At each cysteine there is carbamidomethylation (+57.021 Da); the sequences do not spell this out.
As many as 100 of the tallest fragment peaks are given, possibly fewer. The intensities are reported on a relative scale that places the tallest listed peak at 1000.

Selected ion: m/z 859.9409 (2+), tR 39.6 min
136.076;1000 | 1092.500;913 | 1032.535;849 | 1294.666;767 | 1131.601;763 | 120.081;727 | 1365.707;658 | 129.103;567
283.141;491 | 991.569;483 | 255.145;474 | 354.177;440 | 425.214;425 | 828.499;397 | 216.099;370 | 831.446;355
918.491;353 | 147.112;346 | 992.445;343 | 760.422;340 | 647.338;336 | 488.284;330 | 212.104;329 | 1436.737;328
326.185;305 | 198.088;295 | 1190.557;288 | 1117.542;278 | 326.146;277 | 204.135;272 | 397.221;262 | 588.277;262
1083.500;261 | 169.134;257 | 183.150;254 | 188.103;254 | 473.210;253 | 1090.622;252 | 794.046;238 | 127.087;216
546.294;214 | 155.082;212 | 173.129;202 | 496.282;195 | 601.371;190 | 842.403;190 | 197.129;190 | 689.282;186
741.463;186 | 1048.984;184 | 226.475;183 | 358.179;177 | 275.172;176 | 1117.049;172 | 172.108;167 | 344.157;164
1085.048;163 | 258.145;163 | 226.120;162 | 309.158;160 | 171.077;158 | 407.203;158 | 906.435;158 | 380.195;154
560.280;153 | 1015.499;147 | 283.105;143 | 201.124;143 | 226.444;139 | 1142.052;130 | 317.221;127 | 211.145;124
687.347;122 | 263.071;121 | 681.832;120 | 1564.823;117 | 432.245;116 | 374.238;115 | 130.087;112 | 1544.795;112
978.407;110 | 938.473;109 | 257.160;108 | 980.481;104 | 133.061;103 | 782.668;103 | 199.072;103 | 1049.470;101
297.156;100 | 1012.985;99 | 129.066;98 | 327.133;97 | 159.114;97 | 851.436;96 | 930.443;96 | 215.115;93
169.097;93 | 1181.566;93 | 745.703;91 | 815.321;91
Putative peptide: GPGAAAYVNSALTNDLGK
Assignment confidence: almost certain
Explained intensity: 46%
Bonds covered: 15 of 17
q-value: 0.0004
Residues the ladder does not order: G1-P2, S10-A11
Peaks accounted for:
127.087: a2
129.103: y1-H2O
130.087: y1-NH3
136.076: imm. Y
147.112: y1
155.082: b2
204.135: y2
212.104: b3
226.120: PGA internal
255.145: a4
283.141: b4
297.156: PGAA internal
317.221: y3
326.185: a5
354.177: b5
397.221: a6
407.203: b6-H2O
425.214: b6
432.245: y4
546.294: y5
560.280: a7
588.277: b7
647.338: y6
687.347: b8
760.422: y7
851.436: p-NH3^2+
918.491: y9
1015.499: y10-NH3
1032.535: y10
1131.601: y11
1294.666: y12
1365.707: y13
1436.737: y14

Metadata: Experimental condition: organism: Mycobacterium smegmatis; material: cell lysate immunoprecipitate; treatment: anti-FLAG pull-down; time: 12 h growth. The digesting enzyme was trypsin. How were the spectra acquired? On orbitrap, using HCD.